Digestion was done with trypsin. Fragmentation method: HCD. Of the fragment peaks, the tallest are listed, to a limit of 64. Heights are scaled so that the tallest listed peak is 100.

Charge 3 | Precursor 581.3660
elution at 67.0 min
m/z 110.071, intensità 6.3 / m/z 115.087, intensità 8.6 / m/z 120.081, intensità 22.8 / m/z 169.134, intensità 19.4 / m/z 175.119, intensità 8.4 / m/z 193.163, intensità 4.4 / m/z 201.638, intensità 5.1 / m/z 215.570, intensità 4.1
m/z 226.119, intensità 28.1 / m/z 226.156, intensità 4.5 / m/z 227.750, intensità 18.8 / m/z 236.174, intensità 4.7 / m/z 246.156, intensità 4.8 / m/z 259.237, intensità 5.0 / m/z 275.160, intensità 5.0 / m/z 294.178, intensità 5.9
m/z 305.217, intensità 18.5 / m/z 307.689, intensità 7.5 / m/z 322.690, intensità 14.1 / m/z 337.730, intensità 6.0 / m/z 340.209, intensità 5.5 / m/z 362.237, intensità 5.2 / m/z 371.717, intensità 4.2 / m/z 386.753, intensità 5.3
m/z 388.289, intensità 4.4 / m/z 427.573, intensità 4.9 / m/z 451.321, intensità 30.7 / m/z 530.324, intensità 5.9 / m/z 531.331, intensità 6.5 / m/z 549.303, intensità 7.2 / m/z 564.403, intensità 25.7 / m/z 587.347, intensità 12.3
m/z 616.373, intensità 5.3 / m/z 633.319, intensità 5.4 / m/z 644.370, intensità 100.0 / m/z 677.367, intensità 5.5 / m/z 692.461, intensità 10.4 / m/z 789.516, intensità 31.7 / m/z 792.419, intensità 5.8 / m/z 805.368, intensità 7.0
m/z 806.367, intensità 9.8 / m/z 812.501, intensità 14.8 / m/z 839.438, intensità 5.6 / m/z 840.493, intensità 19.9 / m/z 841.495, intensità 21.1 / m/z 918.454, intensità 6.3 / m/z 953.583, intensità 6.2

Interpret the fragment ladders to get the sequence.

Neutral precursor mass: 1741.076 Da, from m/z 581.3660 at charge 3+.

y series from the C-terminal end, starting value H2O + H+ (19.018):
y1 451.321: +432.303 = K(+304.21)
y2 564.403: +113.082 = L/I
y3 692.461: +128.058 = Q
y4 789.516: +97.055 = P
Step from the final y ion to the whole peptide (MH+): 952.57 = an unresolved gap

Stepping through the b ions from the N-terminus, beginning from a proton (1.007):
b1 362.237: +361.230 = G with the terminal +304.21
b3 530.324: +168.087 = a gap consistent with A + P
b4 587.347: +57.023 = G
b5 644.370: +57.023 = G
b7 840.493: +196.123 = a gap consistent with P + V
b8 953.583: +113.090 = L/I

From these steps alone: (tmtpro)-G[gap 168.087]GG[gap 196.123]LPQLK(tmtpro). Each L may be isoleucine.

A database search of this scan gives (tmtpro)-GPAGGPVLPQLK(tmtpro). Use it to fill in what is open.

The gap of 168.087 is PA, calculated 168.090.
The gap of 196.123 is PV, calculated 196.121.
Its calculated mass is 1741.075 Da, and the precursor gives 1741.076.

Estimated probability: 0.99
Fragment ions: 451.321 -> y1, 564.403 -> y2, 692.461 -> y3, 789.516 -> y4, 362.237 -> b1, 530.324 -> b3, 587.347 -> b4, 644.370 -> b5, 840.493 -> b7, 953.583 -> b8, 386.753 -> y4-NH3^2, 616.373 -> a5, 812.501 -> a7, 226.119 -> internal PQ, 305.217 -> cleaved tag, 841.495 -> b7+i